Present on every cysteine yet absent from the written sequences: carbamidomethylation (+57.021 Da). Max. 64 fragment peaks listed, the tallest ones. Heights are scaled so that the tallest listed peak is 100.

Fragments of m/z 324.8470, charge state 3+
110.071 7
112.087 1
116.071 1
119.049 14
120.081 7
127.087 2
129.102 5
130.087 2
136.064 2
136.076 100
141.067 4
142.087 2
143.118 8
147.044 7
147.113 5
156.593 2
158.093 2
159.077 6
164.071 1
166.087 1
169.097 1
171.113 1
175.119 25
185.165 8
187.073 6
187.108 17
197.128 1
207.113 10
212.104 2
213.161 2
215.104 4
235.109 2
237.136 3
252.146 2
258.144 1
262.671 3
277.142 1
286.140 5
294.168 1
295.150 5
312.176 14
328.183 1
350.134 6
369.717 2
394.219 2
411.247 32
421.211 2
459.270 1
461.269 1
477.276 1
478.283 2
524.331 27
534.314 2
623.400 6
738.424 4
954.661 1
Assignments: Imm-H = 110.071, Imm-R-NH3 = 112.087, Imm-Y = 136.076, y2^2 = 156.593, y1-NH3 = 158.093, int AD-CO = 159.077, y1 = 175.119, int VI-CO = 185.165, int AD = 187.073, int DV-CO = 187.108, a2 = 207.113, int VI = 213.161, int DV = 215.104, b2 = 235.109, int VH = 237.136, y4^2 = 262.671, int ADV = 286.140, y2-H2O = 294.168, y2-NH3 = 295.150, y2 = 312.176, b3 = 350.134, y6^2 = 369.717, y3-NH3 = 394.219, y3 = 411.247, y4 = 524.331, y5 = 623.400, y6 = 738.424
Match: YADVIVHR
Posterior probability: 0.99
Mods: none
Theoretical neutral mass: 971.5189 Da
Precursor mass error: +0.3 ppm
Explained intensity: 78%
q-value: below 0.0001
Protein match: Exosome complex exonuclease RRP44 (DIS3, Q9Y2L1)
Order taken from the database: Y1-A2

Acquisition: Sample organism: Homo sapiens. Sample details: material: integrin adhesion complexes from keratinocytes; time: 72 h culture; extract: DTBP-crosslinked integrin adhesion complex isolation, in-gel trypsin digestion. Protease: trypsin. MS/MS acquired on Q Exactive HF.